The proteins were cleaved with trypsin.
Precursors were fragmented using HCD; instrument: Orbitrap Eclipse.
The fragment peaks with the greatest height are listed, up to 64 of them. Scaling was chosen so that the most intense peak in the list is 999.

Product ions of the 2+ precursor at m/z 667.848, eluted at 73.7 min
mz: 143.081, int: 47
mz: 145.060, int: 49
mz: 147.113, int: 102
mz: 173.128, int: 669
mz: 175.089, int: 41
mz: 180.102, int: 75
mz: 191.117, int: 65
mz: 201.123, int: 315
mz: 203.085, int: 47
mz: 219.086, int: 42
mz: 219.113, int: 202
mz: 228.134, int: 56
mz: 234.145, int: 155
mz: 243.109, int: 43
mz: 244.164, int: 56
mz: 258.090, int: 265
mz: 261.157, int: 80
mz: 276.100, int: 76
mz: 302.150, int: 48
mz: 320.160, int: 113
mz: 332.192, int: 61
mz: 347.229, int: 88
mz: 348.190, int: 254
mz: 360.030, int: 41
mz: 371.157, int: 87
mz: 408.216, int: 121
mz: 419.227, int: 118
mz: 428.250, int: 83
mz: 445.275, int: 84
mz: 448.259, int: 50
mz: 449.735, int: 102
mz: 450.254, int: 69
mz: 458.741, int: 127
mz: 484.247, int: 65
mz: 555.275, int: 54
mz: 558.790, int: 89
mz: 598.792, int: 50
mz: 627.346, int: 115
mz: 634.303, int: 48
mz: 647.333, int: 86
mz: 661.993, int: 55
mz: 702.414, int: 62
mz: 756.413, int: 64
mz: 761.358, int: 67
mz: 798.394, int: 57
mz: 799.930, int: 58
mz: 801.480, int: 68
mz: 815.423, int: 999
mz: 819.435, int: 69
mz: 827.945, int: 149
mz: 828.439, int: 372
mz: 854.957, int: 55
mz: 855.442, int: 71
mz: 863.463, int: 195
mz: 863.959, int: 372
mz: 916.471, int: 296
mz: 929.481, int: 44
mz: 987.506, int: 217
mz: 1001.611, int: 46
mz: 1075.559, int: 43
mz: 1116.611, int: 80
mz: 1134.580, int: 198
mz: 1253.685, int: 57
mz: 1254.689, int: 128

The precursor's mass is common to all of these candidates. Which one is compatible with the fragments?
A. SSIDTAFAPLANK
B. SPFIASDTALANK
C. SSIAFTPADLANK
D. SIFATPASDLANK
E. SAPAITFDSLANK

Choice D (SIFATPASDLANK). Matching the b and y ions to the spectrum gives 4 for A, 5 for B, 4 for C, 14 for D and 5 for E.

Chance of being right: 99%
Identified fragments: y1 = 147.113 | y2 = 261.157 | y3 = 332.192 | y4 = 445.275 | y6 = 647.333 | y8 = 815.423 | y8(2+) = 408.216 | y9 = 916.471 | y9(2+) = 458.741 | y10 = 987.506 | y11 = 1134.580 | b2 = 201.123 | b3 = 348.190 | b4 = 419.227 | y4-NH3 = 428.250 | y8-NH3 = 798.394 | y9-H2O(2+) = 449.735 | y11-H2O(2+) = 558.790 | a2 = 173.128 | FA-CO internal = 191.117 | FA internal = 219.113 | FAT-H2O internal = 302.150 | FAT internal = 320.160 | PASD internal = 371.157 | PASDLA internal = 555.275